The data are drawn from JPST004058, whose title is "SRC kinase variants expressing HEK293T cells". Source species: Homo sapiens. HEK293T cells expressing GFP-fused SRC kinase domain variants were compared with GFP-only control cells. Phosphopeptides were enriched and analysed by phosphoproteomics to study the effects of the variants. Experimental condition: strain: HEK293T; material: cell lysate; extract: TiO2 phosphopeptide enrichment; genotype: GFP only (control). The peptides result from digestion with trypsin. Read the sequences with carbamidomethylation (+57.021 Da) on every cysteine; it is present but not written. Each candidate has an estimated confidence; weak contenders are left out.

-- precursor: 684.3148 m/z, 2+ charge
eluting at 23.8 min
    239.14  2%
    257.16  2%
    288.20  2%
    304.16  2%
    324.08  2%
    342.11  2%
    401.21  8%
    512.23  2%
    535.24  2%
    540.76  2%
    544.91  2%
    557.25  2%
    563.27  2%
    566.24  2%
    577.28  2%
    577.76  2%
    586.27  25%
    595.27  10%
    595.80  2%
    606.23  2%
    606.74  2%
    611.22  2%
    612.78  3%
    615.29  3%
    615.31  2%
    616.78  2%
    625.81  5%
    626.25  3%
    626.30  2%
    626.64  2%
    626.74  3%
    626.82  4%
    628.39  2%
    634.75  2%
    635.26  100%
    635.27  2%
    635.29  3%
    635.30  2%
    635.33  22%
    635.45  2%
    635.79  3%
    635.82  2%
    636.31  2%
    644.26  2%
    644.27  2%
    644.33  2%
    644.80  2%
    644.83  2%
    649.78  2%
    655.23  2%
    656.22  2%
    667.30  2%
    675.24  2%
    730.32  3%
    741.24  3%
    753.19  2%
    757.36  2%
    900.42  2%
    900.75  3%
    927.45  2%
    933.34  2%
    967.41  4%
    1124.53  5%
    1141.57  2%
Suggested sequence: KQS(ph)DSDLIPER (low) / KQSDS(ph)DLIPER (very low)
The fragments leave the site open.
Protein match: TBC1 domain family member 14 (TBC1D14, Q9P2M4); Neutral mass: 1366.615 Da
Ion assignments (first sequence):
304.16 → y2+
401.21 → y3+
257.16 → b2+
741.24 → b6+
967.41 → b8+
927.45 → y8-NH3+
635.33 → p-H3PO4++